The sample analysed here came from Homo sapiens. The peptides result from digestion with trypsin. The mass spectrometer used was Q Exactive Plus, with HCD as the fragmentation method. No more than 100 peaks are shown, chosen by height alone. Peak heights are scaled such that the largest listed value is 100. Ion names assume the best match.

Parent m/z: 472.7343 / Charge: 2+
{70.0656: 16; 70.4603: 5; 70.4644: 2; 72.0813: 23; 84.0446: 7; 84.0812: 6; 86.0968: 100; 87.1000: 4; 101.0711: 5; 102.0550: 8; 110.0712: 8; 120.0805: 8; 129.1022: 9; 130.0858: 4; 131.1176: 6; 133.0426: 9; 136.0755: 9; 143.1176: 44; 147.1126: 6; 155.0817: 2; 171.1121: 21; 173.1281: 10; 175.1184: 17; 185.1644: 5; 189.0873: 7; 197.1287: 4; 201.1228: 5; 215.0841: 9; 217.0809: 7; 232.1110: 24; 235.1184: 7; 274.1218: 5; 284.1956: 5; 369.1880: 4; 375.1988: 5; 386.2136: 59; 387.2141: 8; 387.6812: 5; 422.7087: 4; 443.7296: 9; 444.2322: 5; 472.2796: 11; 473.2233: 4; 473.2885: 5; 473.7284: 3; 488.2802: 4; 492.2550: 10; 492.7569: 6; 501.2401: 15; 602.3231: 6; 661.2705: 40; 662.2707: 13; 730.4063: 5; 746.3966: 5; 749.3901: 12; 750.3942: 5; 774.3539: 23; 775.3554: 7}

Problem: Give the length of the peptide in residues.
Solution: Residue count: 8.

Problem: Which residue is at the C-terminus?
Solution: Arginine (R)

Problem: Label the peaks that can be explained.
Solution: Imm-P (70.0656); Imm-L/I (86.0968); Imm-L/I iso1 (87.1000); Imm-C(cam) (133.0426); a2 (143.1176); b2 (171.1121); y1 (175.1184); LC(cam) internal (274.1218); b3 (284.1956); y3-NH3 (369.1880); y3 (386.2136); y3 iso1 (387.2141); y6++ (387.6812); y4 (501.2401); y5 (661.2705); y5 iso1 (662.2707); y6 (774.3539); y6 iso1 (775.3554)

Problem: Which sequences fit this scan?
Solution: GLLC(cam)DPNR, probability 99%

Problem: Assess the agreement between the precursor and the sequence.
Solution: With a calculated m/z of 472.7346, the error comes to -0.5 ppm.